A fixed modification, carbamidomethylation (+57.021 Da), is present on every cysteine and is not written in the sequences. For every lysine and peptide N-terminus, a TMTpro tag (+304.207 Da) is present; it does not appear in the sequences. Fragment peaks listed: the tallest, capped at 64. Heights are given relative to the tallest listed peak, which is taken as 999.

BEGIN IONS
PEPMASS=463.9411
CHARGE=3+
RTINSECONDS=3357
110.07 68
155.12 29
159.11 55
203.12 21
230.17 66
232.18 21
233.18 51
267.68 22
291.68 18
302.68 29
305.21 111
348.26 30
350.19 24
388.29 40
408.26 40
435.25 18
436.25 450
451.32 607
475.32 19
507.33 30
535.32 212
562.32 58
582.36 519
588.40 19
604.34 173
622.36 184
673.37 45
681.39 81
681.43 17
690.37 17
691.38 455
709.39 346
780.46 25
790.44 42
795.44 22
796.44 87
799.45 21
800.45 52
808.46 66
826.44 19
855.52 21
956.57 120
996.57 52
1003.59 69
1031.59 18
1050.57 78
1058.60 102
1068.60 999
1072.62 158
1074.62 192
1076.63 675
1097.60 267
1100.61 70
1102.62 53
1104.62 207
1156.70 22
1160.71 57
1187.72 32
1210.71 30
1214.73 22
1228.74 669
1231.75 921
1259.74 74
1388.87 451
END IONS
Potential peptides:
#1 MVSSVMK - confident, 99%
PTMs: only the fixed ones
Molecular formula: C48[13C]14H110N10[15N]4O16S2
Theoretical neutral mass: 1388.8017 Da
Error: -0.1 ppm
Cleavages seen: 6 of 6
Measured neutral mass: 1388.801 Da
Order not shown by the fragments: none
Peak annotations: y(2)++ at 291.68, intact tag at 305.21, a(1) at 408.26, b(1) at 436.25, y(1) at 451.32, a(2) at 507.33, b(2) at 535.32, y(2) at 582.36, b(3)-H2O at 604.34, b(3) at 622.36, a(4) at 681.39, y(3) at 681.43, b(4)-H2O at 691.38, b(4) at 709.39, a(5) at 780.46, b(5)-H2O at 790.44, b(5) at 808.46

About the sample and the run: Organism of origin: Rattus norvegicus. Experimental condition: material: hippocampus; time: aged (70 weeks old at start); tmt mix: ethanol gavage and water gavage rats; fraction: 5. Digestion was done with trypsin. Mass spectrometer: Q Exactive HF.